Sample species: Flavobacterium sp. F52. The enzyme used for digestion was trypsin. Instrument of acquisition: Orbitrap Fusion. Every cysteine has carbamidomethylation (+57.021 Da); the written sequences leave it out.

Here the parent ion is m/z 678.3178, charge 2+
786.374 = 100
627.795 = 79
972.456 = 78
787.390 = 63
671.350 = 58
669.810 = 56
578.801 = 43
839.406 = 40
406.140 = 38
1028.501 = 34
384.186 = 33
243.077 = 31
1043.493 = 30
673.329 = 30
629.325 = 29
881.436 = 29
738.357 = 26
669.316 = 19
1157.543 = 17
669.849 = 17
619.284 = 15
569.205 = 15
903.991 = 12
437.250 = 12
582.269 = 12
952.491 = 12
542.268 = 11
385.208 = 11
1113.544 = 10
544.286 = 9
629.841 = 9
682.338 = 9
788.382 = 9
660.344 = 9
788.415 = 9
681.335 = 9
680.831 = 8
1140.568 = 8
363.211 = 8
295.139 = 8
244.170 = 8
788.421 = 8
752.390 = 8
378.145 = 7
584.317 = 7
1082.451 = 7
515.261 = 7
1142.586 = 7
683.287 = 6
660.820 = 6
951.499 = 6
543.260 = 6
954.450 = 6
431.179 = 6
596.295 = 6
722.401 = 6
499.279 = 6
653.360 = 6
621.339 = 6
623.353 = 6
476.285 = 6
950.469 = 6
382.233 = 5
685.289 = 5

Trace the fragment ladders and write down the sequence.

The precursor, m/z 678.3178 with charge state 2+, has neutral mass 1354.621 Da.

y-ion series, C-terminus onward, starting at 19.018 (water plus a proton):
y ion 437.250: +418.232 = a gap, left open
y ion 584.317: +147.067 = F
y ion 671.350: +87.033 = S
y ion 786.374: +115.024 = D
y ion 972.456: +186.082 = W
y ion 1043.493: +71.037 = A
y ion 1157.543: +114.050 = N
From the last y ion up to MH+: 198.09 = a gap, perhaps P + T

b fragments, read from the N-terminus, starting with one proton (1.007):
b ion 384.186: +383.179 = a gap, left open
b ion 685.289: +301.103 = a gap, perhaps D + W
b ion 1082.451: +397.162 = a gap, left open
Final b -> MH+ less water: 255.17 = a gap, perhaps R + V

From b 1082.451, y 437.250 and the neutral mass: 163.07 = Y

Putting the steps together: {198.09}NAWDSFY{255.17}. This is not a full sequence.

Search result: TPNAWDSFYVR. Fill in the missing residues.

198.09 = TP (calculated 198.100)
255.17 = VR (calculated 255.170)
Calculated mass 1354.631 Da; observed 1354.621 Da.

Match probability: 99%
Matched peaks: 786.37 y6, 627.80 y10^2+, 972.46 y7, 671.35 y5, 669.81 p-17^2+, 384.19 b4, 1043.49 y8, 669.32 p-18^2+, 1157.54 y9, 619.28 y10-17^2+, 437.25 y3, 295.14 b3-18, 584.32 y4, 1082.45 b9, 954.45 y7-18, 685.29 b6
Likely co-fragmented peptide: LTSTITGVEMFR/2 at m/z 677.85, with 582.27 y4, 681.34 y5, 738.36 y6, 839.41 y7, 952.49 y8, 1140.57 y10